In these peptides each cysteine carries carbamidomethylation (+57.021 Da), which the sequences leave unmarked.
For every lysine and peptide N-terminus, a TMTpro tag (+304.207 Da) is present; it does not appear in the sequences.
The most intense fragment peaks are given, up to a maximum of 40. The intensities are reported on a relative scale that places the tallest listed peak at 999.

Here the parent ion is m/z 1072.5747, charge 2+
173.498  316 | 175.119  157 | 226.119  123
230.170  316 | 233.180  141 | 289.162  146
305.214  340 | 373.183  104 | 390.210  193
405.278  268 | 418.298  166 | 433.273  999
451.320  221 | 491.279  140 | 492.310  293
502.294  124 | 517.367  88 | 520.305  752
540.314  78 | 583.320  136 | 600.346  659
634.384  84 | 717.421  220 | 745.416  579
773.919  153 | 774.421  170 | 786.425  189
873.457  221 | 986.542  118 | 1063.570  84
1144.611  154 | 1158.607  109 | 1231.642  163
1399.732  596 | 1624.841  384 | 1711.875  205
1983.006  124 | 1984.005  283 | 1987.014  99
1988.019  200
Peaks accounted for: {"175.119": "y1+", "289.162": "y3+", "390.210": "y4+", "600.346": "y6+", "786.425": "y7+", "873.457": "y8+", "986.542": "y9+", "1144.611": "y11+", "1231.642": "y12+", "1399.732": "y14+", "1624.841": "y16+", "1711.875": "y17+", "433.273": "b1+", "520.305": "b2+", "745.416": "b4+", "1158.607": "b9+", "373.183": "y4-NH3+", "583.320": "y6-NH3+", "502.294": "b2-H2O+", "405.278": "a1+", "492.310": "a2+", "717.421": "a4+", "1063.570": "precursor-H2O++", "226.119": "int. PQ", "305.214": "tag ion"}
Rank 1: QSPQPASSALSWPITGGR (99%)
Formula: C88[13C]7H151N25[15N]2O29
Theoretical neutral mass: 2143.1347 Da
Bonds covered: 12 of 17
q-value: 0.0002
Protein match: Lethal(2) giant larvae protein homolog 1 (Llgl1, Q8K4K5)
Position in protein: 418-435

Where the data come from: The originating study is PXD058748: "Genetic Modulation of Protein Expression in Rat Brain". The biological material was derived from Rattus norvegicus. Recorded for this sample: material: whole brain. Cleaved with trypsin. Spectra were recorded on Orbitrap Fusion using HCD fragmentation.